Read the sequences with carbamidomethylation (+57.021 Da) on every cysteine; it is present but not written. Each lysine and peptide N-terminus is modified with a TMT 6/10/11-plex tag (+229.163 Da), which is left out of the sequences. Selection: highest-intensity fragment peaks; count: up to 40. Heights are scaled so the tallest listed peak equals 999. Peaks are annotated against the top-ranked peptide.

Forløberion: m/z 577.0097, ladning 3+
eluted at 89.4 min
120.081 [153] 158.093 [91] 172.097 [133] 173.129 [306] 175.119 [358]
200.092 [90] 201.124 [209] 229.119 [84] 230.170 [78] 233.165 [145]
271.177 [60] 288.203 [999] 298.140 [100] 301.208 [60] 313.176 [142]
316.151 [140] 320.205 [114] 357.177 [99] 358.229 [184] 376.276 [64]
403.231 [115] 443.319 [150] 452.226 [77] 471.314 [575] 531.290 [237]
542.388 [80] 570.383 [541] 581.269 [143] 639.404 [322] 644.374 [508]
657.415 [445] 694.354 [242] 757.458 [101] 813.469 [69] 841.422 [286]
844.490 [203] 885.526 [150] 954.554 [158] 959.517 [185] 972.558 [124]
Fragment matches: 175.12 [y1], 288.20 [y2], 403.23 [y3], 531.29 [y4], 644.37 [y5], 757.46 [y6], 844.49 [y7], 959.52 [y8], 301.21 [b1], 358.23 [b2], 471.31 [b3], 570.38 [b4], 657.42 [b5], 885.53 [b7], 972.56 [b8], 158.09 [y1-NH3], 271.18 [y2-NH3], 639.40 [b5-H2O], 954.55 [b8-H2O], 443.32 [a3], 542.39 [a4], 173.13 [int. SL-CO], 201.12 [int. SL], 229.12 [int. LD], 298.14 [int. SLD-H2O], 316.15 [int. SLD], 357.18 [int. LQD], 230.17 [tag ion]
Likeliest peptide: AGLVSLDSILQDIR 99%
Molecular formula: C73[13C]4H134N19[15N]O24 | Calculated monoisotopic mass: 1727.9984 Da | Mass error: +5.1 ppm | Intensity explained: 80% | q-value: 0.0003 | From protein: Formin like 1 (FMNL1, A0A669BVR3) | Taxon: Oreochromis niloticus | Precursor neutral mass: 1728.007 Da

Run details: Species sampled: Oreochromis niloticus niloticus. Recorded for this sample: fraction: 5. The digestion used trypsin. Which instrument and fragmentation? Q Exactive and HCD.